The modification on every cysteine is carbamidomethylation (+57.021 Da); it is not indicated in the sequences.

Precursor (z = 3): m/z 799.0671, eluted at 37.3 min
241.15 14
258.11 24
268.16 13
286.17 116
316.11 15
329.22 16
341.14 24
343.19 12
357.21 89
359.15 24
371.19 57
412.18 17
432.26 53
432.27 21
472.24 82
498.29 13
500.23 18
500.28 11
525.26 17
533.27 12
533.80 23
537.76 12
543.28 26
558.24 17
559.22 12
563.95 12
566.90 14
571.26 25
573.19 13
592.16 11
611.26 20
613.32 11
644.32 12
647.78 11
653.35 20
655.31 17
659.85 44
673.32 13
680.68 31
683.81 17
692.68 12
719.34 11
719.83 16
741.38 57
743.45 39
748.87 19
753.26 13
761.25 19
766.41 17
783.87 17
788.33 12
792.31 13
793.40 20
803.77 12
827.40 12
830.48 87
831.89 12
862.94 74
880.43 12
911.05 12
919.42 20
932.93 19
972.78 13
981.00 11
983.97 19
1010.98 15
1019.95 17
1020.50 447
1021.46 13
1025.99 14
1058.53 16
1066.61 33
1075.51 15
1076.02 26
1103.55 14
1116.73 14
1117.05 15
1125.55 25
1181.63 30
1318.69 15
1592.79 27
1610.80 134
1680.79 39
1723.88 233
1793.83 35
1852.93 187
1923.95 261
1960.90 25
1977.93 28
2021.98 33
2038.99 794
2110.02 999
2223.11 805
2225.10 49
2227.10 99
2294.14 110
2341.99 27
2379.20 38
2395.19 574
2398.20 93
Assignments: y3 432.26; y6 743.45; y7 830.48; y9 1066.61; y9++ 533.80; y10 1181.63; y11 1318.69; y11++ 659.85; y12++ 741.38; y13 1610.80; y14 1723.88; y15 1852.93; y16 1923.95; y17 2038.99; y18 2110.02; y19 2223.11; y20 2294.14; b3 286.17; b4 357.21; b5 472.24; b6 543.28; b19++ 1075.51; y13-H2O 1592.79; y17-NH3 2021.98; y17-H2O++ 1010.98; y19-NH3++ 1103.55; b3-H2O 268.16; b6-H2O 525.26; a4 329.22; precursor-NH3+++ 793.40; precursor 2395.19; int ADA 258.11; int DAE 316.11; int ALAD 371.19
Interpretation: TALADAEIEYHDHVSPTIWVK - high
Monoisotopic mass: 2394.1856 Da
Explained intensity: 74%
Cleavages seen: 16 of 20
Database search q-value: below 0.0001
Protein's organism: Caulobacter vibrioides
Measured neutral mass: 2394.179 Da
Residues whose order the peaks leave open: H13-V14, P16-I18, V20-K21

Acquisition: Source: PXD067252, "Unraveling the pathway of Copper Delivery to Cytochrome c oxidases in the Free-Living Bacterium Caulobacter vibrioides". Origin (species): Caulobacter vibrioides NA1000. Experimental condition: strain: NA1000; material: whole cells. Peptides were produced with trypsin as the protease. Recorded on timsTOF Pro.